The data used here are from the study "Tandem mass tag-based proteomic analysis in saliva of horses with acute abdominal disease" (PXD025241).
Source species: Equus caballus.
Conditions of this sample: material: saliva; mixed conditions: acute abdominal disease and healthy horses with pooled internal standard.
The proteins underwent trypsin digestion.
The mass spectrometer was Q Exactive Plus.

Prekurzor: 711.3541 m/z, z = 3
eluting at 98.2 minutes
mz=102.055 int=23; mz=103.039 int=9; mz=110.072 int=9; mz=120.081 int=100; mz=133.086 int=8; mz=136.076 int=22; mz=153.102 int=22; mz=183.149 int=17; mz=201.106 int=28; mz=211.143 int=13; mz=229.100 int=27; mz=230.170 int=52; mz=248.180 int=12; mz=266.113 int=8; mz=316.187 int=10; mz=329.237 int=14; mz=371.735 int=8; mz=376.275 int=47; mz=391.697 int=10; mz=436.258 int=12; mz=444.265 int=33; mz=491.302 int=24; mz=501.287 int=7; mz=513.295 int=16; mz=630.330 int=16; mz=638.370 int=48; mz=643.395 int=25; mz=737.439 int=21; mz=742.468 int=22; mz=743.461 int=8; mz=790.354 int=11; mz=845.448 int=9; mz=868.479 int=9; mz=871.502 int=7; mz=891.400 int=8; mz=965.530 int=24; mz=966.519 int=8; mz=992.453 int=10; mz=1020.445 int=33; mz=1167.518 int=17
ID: (+229.16)-VN(+0.98)GEC(+57.02)TEFPMVFDK(+229.16)
Confidence: secure, 99%
Molecular formula: C89[13C]8H148N18[15N]2O29S2 | Calculated monoisotopic mass: 2131.0372 Da | Share of listed intensity explained: 68% | Bond coverage: 13 of 13 | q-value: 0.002 | From protein: Major allergen Equ c 1 (Q95182) | Residues: 79-92 | Taxon: Equus caballus | Measured neutral mass: 2131.040 Da | Stretches of unproven order: none
Fragment assignments:
102.06,immonium E
120.08,immonium F
201.11,int(PM-CO)
229.10,int(PM)
230.17,intact tag
329.24,b1
376.28,y1
444.27,b2
491.30,y2
501.29,b3
630.33,b4
638.37,y3
737.44,y4
790.35,b5
868.48,y5
891.40,b6
965.53,y6
992.45,a7
1020.45,b7
1167.52,b8